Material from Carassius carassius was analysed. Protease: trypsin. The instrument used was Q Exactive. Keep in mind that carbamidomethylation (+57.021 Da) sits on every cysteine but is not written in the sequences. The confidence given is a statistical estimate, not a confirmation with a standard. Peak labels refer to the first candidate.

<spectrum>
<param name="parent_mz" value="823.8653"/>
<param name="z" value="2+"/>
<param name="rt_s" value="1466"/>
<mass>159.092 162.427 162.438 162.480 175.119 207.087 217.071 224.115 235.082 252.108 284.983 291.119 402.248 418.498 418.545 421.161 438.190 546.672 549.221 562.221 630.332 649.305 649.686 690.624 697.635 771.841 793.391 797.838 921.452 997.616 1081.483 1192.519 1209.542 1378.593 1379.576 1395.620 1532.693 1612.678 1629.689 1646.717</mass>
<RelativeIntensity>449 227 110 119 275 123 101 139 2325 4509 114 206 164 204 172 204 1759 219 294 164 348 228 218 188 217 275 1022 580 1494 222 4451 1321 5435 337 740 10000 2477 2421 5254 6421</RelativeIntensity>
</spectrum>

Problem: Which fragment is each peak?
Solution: 159.092 = W immonium, 175.119 = y1+, 224.115 = a2+, 235.082 = b2-NH3+, 252.108 = b2+, 402.248 = y3+, 421.161 = b3-NH3+, 438.190 = b3+, 549.221 = b4-NH3+, 630.332 = y5+, 793.391 = y6+, 921.452 = y7+, 1081.483 = y8+, 1192.519 = y9-NH3+, 1209.542 = y9+, 1378.593 = y10-NH3+, 1395.620 = y10+, 1532.693 = y11+, 1646.717 = p+

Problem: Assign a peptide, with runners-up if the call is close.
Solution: NHWQCQYNNNIR (prob. 99%)

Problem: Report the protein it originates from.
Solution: E1 ubiquitin-activating enzyme (LOC113094692, A0A6P6P543, Carassius auratus), residues 712 to 723.

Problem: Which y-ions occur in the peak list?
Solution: y1, y3, y5, y6, y7, y8, y9, y10 and y11.

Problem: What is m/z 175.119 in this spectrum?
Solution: For m/z 175.119, the assignment is y1+: the last residue (R), charge 1+.